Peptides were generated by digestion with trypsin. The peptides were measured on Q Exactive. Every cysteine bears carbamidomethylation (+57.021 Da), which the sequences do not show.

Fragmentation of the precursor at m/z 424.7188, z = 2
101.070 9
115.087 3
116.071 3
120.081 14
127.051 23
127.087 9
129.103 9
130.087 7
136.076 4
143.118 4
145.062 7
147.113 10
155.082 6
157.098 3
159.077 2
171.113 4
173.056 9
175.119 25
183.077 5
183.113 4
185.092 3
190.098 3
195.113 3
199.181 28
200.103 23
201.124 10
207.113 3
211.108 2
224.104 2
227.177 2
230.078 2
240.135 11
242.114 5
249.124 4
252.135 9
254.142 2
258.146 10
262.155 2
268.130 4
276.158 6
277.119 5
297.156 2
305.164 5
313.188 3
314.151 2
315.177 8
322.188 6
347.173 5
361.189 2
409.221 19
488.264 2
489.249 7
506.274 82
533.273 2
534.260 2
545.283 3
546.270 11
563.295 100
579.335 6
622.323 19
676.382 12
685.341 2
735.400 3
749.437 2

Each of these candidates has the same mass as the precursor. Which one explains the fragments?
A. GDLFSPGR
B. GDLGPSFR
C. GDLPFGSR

B fits best.

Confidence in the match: 0.99
Interpreted peaks:
m/z 120.081: Imm-F
m/z 127.087: internal GP-CO
m/z 143.118: internal LG-CO
m/z 145.062: a2
m/z 155.082: internal GP
m/z 157.098: internal PS-CO
m/z 171.113: internal LG
m/z 173.056: b2
m/z 175.119: y1
m/z 185.092: internal PS
m/z 224.104: internal GPS-H2O
m/z 242.114: internal GPS
m/z 258.146: a3
m/z 268.130: b3-H2O
m/z 305.164: y2-NH3
m/z 322.188: y2
m/z 409.221: y3
m/z 488.264: y4-H2O
m/z 489.249: y4-NH3
m/z 506.274: y4
m/z 545.283: y5-H2O
m/z 546.270: y5-NH3
m/z 563.295: y5
m/z 676.382: y6